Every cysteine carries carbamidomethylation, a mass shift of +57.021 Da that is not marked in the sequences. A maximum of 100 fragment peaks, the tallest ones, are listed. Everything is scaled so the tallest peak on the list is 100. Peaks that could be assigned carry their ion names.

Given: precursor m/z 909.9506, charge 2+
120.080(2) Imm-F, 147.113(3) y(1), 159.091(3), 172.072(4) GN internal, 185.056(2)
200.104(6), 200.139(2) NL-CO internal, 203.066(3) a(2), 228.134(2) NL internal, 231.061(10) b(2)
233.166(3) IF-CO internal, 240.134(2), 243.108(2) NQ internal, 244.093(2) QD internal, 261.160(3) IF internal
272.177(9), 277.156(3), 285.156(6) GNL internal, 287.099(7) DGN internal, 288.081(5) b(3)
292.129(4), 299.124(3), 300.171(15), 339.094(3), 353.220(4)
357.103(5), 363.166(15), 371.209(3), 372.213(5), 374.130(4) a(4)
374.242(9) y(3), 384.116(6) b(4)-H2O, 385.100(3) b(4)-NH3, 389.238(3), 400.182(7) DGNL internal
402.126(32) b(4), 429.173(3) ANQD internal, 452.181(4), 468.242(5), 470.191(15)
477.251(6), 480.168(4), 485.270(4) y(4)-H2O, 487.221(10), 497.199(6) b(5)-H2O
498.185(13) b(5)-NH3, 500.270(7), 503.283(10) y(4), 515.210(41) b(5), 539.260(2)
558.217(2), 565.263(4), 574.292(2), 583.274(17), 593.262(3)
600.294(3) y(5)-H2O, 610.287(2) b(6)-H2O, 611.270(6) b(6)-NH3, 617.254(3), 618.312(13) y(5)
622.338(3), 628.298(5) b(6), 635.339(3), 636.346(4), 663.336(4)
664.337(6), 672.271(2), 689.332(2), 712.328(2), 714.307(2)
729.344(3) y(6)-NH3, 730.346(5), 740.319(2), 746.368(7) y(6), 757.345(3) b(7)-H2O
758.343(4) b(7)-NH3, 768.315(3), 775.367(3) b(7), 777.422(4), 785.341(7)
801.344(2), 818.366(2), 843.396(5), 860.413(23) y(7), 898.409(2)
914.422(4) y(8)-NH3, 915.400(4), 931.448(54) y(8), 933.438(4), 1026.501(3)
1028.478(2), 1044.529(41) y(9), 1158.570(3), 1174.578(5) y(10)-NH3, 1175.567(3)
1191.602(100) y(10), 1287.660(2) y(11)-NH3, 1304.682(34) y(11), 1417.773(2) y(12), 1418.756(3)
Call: DDGNLIFIANQDENIK
Confidence in the match: 99%
Modifications: none; Chemical formula: C78H123N21O29; Monoisotopic mass: 1817.8796 Da; Precursor mass error: +3.9 ppm; Observed mass: 1817.887 Da; Residues the ladder does not order: N14-I15

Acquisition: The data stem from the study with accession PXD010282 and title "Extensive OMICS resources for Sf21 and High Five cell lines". The study covers Spodoptera frugiperda and Trichoplusia ni. Experimental condition: strain: High Five; material: cells; extract: tryptic peptides, high pH reversed-phase prefractionated; method: MaxQuant Andromeda peak list, HCD FTMS. For digestion, trypsin was used. The software merged each recognised isotope cluster into one peak at charge 1.